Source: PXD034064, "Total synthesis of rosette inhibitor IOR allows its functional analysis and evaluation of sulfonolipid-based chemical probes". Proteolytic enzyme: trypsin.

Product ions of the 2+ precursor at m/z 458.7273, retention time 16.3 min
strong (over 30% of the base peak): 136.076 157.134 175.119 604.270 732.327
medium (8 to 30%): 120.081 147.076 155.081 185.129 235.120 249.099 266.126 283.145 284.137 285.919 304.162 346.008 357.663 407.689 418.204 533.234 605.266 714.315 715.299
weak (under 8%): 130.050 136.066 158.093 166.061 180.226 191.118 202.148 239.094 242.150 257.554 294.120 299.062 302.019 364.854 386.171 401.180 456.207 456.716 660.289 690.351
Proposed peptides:
  ALQADNER (prob. 0.99)
Modifications: none; Elemental formula: C36H61N13O15; Bond coverage: 6 of 7; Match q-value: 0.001; Source protein: ubiquitinyl hydrolase 1 (PTSG_09392, F2UMH7); Taxon: Salpingoeca rosetta; Observed mass: 915.440 Da
Matched peaks:
* 175.12 = y1
* 304.16 = y2
* 418.20 = y3
* 533.23 = y4
* 604.27 = y5
* 732.33 = y6
* 185.13 = b2
* 158.09 = y1-NH3
* 401.18 = y3-NH3
* 714.32 = y6-H2O
* 715.30 = y6-NH3
* 357.66 = y6-H2O²⁺
* 157.13 = a2
* 242.15 = int LQ